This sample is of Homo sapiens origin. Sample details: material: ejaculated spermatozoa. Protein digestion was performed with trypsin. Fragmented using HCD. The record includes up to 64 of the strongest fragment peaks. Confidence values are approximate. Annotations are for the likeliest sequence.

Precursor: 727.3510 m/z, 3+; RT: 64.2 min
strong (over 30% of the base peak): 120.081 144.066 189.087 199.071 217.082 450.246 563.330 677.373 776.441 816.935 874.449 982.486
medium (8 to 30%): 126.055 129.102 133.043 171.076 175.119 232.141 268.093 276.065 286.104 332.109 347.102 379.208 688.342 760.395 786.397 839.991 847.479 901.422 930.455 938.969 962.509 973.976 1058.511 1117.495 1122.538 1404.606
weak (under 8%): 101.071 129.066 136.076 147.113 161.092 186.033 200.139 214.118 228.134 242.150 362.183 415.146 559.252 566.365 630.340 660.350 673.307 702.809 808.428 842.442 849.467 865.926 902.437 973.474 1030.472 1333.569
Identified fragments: 175.119 (y1); 232.141 (y2); 379.208 (y3); 450.246 (y4); 563.330 (y5); 677.373 (y6); 776.441 (y7); 847.479 (y8); 962.509 (y9); 1122.538 (y10); 760.395 (y13++); 816.935 (y14++); 874.449 (y15++); 938.969 (y16++); 982.486 (y17++); 217.082 (b2); 930.455 (b8); 1058.511 (b9); 1333.569 (b11); 1404.606 (b12); 702.809 (b12++); 901.422 (b16++); 362.183 (y3-NH3); 660.350 (y6-NH3); 808.428 (y14-NH3++); 973.474 (y17-H2O++); 973.976 (y17-NH3++); 199.071 (b2-H2O); 286.104 (b3-H2O); 415.146 (b4-H2O); 189.087 (a2); 200.139 (int. NL-CO); 214.118 (int. VN); 228.134 (int. NL); 242.150 (int. LQ); 276.065 (int. C(cam)D); 332.109 (int. SED); 347.102 (int. C(cam)DA); 101.071 (imm. Q); 120.081 (imm. F); 133.043 (imm. C(cam))
Peptide: DTSEDLRLQC(cam)DAVNLAFGR
How sure: confident
Other possibilities: none
Formula: C90H146N28O33S
Calculated mass: 2179.0328 Da
Share of listed intensity explained: 80%
From protein: Tektin-4 (TEKT4, Q8WW24)
Position in protein: 276-294
Species: Homo sapiens
Observed mass: 2179.031 Da
Order not fixed by the main ion series: D1-T2, R7-L8